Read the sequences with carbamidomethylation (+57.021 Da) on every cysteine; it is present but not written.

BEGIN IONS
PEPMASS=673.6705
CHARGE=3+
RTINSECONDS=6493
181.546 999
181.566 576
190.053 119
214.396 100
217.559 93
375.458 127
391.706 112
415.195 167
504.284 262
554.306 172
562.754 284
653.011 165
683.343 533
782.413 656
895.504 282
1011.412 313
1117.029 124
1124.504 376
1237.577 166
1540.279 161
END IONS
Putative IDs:
#1 [Acetyl]-M[Oxidation]NVEHEVNLLVEEIHR, 90%
Modifications: acetylation on the N-terminus and oxidation on M1; Calculated monoisotopic mass: 2017.9891 Da; Intensity explained: 52%; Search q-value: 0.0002; Protein's organism: Mus musculus; Measured neutral mass: 2017.990 Da
Peak annotations:
b1	190.053
y6 2+	391.706
y4	554.306
b9 2+	562.754
y5	683.343
y6	782.413
y7	895.504
b8	1011.412
b9	1124.504
b10	1237.577

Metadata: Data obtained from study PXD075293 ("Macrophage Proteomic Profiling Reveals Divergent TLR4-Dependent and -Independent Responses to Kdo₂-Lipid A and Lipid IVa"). The material is from Mus musculus. Immortalized mouse bone-marrow-derived macrophages were stimulated with hexa-acylated Kdo2-lipid A or tetra-acylated lipid IVa extracellularly, by transfection, or by Pam3CSK4 priming followed by transfection (non-canonical inflammasome stimulation), and profiled by label-free proteomics. These runs are a pilot comparing acyloxyacyl hydrolase (AOAH) knockout and wild-type macrophages under double stimulation with Kdo2-lipid A. Sample details: strain: immortalized bone-marrow-derived macrophages (iBMDM); material: cells; genotype: AOAH knockout; treatment: Pam3CSK4 priming then transfected Kdo2-lipid A (double stimulation); time: 6 h priming then 24 h transfection. Proteins were digested with trypsin. Acquisition: HCD on LTQ Orbitrap Elite.